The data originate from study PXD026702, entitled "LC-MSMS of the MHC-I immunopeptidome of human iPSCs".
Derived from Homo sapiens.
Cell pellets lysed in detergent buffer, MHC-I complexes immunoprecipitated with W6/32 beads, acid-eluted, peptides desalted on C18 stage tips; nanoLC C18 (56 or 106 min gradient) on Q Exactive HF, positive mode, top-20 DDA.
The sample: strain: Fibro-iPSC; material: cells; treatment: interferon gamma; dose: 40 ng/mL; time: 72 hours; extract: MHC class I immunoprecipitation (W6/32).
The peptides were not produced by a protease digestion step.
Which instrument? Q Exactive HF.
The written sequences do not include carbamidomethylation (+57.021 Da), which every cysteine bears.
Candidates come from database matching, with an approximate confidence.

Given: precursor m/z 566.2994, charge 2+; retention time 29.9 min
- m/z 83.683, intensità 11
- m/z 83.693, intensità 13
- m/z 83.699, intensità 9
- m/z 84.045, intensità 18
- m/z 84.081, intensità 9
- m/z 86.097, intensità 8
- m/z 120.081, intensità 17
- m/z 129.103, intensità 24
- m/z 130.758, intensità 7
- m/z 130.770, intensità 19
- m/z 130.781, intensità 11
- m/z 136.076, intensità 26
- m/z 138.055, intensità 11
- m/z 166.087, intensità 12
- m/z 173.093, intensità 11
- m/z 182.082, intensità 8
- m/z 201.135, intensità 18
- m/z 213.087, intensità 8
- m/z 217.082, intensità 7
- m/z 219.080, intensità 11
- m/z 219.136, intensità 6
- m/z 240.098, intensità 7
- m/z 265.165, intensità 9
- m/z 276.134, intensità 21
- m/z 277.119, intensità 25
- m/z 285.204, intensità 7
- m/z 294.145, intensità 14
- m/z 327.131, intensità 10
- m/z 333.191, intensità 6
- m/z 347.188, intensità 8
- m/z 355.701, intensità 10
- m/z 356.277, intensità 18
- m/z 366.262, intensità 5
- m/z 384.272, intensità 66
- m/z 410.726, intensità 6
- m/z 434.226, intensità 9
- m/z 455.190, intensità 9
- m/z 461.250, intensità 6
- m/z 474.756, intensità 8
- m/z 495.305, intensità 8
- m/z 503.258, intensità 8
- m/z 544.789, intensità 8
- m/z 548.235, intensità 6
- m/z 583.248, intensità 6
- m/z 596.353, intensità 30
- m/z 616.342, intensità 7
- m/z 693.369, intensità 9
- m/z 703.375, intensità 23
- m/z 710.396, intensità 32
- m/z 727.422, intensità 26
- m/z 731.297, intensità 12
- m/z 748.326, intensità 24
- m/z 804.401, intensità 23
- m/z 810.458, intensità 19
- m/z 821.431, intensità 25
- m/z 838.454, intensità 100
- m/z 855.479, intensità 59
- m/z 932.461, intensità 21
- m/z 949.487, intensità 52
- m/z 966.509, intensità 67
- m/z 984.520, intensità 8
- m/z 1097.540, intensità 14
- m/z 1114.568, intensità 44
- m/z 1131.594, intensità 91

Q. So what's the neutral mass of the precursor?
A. Neutral mass = 2 × (m/z − 1.00728) = 1130.584 Da.

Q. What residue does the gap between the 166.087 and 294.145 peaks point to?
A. The interval measures 128.058 and matches glutamine (Q), residue mass 128.059.

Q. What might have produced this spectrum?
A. RKVPDNQQF 99%

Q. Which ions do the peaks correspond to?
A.
84.045: imm. Q-NH3
84.081: imm. K-NH3
120.081: imm. F
166.087: y1+
213.087: internal PD
276.134: y2-H2O+
277.119: y2-NH3+
285.204: b2+
294.145: y2+
327.131: internal PDN
347.188: b6-NH3++
355.701: b6++
356.277: a3+
366.262: b3-H2O+
384.272: b3+
410.726: b7-H2O++
455.190: internal PDNQ
474.756: b8-H2O++
583.248: internal PDNQQ
596.353: b5+
693.369: b6-NH3+
710.396: b6+
731.297: y6-NH3+
748.326: y6+
810.458: a7+
821.431: b7-NH3+
838.454: b7+
949.487: b8-NH3+
966.509: b8+
1131.594: p+

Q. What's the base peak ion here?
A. The m/z 838.454 peak is b7+, meaning the first 7 residues (RKVPDNQ), charge 1+.